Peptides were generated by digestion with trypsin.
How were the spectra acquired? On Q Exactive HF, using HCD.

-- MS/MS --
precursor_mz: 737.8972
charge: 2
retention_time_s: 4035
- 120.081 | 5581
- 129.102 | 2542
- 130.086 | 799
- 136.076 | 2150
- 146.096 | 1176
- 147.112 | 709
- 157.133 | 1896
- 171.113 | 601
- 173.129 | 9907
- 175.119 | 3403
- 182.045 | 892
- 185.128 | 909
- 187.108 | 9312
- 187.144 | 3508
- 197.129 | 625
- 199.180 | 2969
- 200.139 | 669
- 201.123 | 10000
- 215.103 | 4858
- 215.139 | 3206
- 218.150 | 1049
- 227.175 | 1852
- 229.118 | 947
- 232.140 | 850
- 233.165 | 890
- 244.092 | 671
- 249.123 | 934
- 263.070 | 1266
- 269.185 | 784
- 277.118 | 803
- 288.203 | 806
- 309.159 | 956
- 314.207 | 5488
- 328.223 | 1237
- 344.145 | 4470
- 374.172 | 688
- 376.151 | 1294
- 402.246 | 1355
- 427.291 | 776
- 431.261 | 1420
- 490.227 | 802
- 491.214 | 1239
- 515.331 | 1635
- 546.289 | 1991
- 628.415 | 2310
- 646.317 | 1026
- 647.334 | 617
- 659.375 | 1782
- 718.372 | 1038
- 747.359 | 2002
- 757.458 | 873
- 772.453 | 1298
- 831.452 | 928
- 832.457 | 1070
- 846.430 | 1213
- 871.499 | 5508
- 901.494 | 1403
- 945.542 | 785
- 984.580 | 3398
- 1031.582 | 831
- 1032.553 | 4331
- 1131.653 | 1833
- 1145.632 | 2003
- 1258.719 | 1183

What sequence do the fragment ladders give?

The precursor's neutral mass is 1473.780 Da, given m/z 737.8972 and charge 2+.

Series: y; read from: C-terminus; start: water plus a proton (19.018):
y1 175.119: +156.101 = R
y2 288.203: +113.084 = L/I
y3 402.246: +114.043 = N
y4 515.331: +113.085 = L/I
y5 628.415: +113.084 = L/I
y6 757.458: +129.043 = E
y7 871.499: +114.041 = N
y8 984.580: +113.081 = L/I
y9 1131.653: +147.073 = F
MH+ minus the last y ion: 343.13 = an unread stretch

From the N-terminus, the b series, with one proton (1.007) as its origin:
b2 215.103: +214.096 = a gap that may be D + V (this step gives no order)
b3 344.145: +129.042 = E
b4 491.214: +147.069 = F

That gives <214.096>EFLNELLNLR; these steps do not settle the rest. Any L could be I.

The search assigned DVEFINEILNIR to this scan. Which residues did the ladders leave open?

DV accounts for the 214.096 gap (calc. 214.095).
Its calculated mass is 1473.783 Da, and the precursor gives 1473.780.

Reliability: confident
Fragment assignments:
m/z 187.108: a2
m/z 120.081: Imm-F
m/z 871.499: y7
m/z 215.103: b2
m/z 344.145: b3
m/z 175.119: y1
m/z 984.580: y8
m/z 628.415: y5
m/z 1131.653: y9
m/z 515.331: y4
m/z 402.246: y3
m/z 491.214: b4
m/z 757.458: y6
m/z 288.203: y2